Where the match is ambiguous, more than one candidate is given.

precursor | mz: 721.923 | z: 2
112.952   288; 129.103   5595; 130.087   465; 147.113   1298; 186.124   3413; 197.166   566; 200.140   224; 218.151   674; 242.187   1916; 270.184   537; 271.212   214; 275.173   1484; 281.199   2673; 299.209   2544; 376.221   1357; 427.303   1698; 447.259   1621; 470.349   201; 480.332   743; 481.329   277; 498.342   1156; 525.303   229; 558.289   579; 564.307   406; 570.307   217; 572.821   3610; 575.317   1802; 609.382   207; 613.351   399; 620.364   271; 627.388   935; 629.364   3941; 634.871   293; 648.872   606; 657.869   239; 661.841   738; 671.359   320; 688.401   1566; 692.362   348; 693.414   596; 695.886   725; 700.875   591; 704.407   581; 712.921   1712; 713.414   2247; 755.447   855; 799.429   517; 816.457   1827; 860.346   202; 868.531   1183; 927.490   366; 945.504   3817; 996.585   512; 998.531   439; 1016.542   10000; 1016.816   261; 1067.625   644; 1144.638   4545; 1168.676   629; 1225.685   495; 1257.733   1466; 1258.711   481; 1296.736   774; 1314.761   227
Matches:
  GKLKAEQIQATGAK [99%]
Modified residues: none; Formula: C62H111N19O20; Monoisotopic mass: 1441.8253 Da; Intensity explained: 91%; Bond coverage: 13 of 13; Source protein: Fe-S oxidoreductase (SAMN02745219_02671, A0A1M6JQL7); Observed mass: 1441.831 Da; Order taken from the database: none
Annotated peaks:
112.952   288 [?]; 129.103   5595 [y1-H2O+]; 130.087   465 [y1-NH3+]; 147.113   1298 [y1+]; 186.124   3413 [b2+]; 197.166   566 [?]; 200.140   224 [y2-H2O+]; 218.151   674 [y2+]; 242.187   1916 [internal-KL]; 270.184   537 [?]; 271.212   214 [a3+]; 275.173   1484 [y3+]; 281.199   2673 [b3-H2O+]; 299.209   2544 [b3+]; 376.221   1357 [y4+]; 427.303   1698 [b4+]; 447.259   1621 [y5+]; 470.349   201 [a5+]; 480.332   743 [b5-H2O+]; 481.329   277 [?]; 498.342   1156 [b5+]; 525.303   229 [?]; 558.289   579 [y6-NH3+]; 564.307   406 [y11-NH3++]; 570.307   217 [?]; 572.821   3610 [y11++]; 575.317   1802 [y6+]; 609.382   207 [b6-H2O+]; 613.351   399 [b12++]; 620.364   271 [y12-H2O++]; 627.388   935 [b6+]; 629.364   3941 [y12++]; 634.871   293 [?]; 648.872   606 [b13++]; 657.869   239 [?]; 661.841   738 [?]; 671.359   320 [?]; 688.401   1566 [y7+]; 692.362   348 [?]; 693.414   596 [y13++]; 695.886   725 [?]; 700.875   591 [?]; 704.407   581 [?]; 712.921   1712 [prec-H2O++]; 713.414   2247 [prec-NH3++]; 755.447   855 [b7+]; 799.429   517 [y8-NH3+]; 816.457   1827 [y8+]; 860.346   202 [?]; 868.531   1183 [b8+]; 927.490   366 [y9-H2O+]; 945.504   3817 [y9+]; 996.585   512 [b9+]; 998.531   439 [y10-H2O+]; 1016.542   10000 [y10+]; 1016.816   261 [?]; 1067.625   644 [b10+]; 1144.638   4545 [y11+]; 1168.676   629 [b11+]; 1225.685   495 [b12+]; 1257.733   1466 [y12+]; 1258.711   481 [?]; 1296.736   774 [b13+]; 1314.761   227 [?]

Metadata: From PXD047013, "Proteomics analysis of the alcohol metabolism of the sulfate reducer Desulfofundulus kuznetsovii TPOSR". organism=Desulfofundulus sp. TPOSR. The sample: strain: TPOSR (DSM 110707); genome: GCF_011393055.1; material: cells; treatment: lactate (20 mM) as electron donor; time: mid-exponential phase. Enzyme used for proteolysis: trypsin. For these measurements the instrument was Orbitrap Exploris 480 and fragmentation was done by HCD.